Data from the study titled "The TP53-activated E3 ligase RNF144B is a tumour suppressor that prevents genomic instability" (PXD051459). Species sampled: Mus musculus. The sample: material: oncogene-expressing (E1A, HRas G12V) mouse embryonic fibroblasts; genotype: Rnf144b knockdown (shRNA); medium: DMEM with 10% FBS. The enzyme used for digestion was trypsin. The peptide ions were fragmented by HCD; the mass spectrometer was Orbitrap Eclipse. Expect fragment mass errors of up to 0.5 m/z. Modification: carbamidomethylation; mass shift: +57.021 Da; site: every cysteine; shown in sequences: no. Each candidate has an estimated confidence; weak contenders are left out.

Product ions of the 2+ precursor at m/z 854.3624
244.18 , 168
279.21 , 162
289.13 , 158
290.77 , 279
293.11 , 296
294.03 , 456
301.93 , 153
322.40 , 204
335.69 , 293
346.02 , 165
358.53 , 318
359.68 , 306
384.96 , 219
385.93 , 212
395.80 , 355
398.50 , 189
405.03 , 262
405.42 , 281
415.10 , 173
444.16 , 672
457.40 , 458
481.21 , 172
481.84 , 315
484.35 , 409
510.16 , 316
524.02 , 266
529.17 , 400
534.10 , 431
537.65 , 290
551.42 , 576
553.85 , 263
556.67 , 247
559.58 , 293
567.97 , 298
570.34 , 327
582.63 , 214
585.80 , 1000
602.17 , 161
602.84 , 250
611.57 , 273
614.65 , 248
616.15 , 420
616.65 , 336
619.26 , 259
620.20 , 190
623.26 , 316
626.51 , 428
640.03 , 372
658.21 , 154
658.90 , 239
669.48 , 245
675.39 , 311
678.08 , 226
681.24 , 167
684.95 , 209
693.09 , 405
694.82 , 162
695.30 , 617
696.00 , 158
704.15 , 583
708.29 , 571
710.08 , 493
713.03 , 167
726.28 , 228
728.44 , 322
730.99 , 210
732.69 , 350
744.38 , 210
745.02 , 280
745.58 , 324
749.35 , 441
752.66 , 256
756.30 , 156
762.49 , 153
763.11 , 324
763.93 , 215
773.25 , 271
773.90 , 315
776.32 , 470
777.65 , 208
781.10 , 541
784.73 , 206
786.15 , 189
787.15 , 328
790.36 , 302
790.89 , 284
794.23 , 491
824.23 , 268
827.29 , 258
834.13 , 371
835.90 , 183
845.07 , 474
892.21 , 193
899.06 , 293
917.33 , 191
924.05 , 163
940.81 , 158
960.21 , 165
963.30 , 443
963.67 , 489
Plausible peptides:
1. GEDGKEEGDEKEEEK (0.95)
Theoretical neutral mass: 1706.7119 Da; Error: -1.0 ppm; Intensity explained: 9%; Source protein: High mobility group nucleosome-binding domain-containing protein 5 (Hmgn5, Q9JL35)
Annotated peaks: 845.07 = p-H2O++ | 963.30 = y8 | 534.10 = y4 | 616.15 = b6 | 675.39 = y11++ | 405.03 = y3 | 917.33 = b9 | 301.93 = b3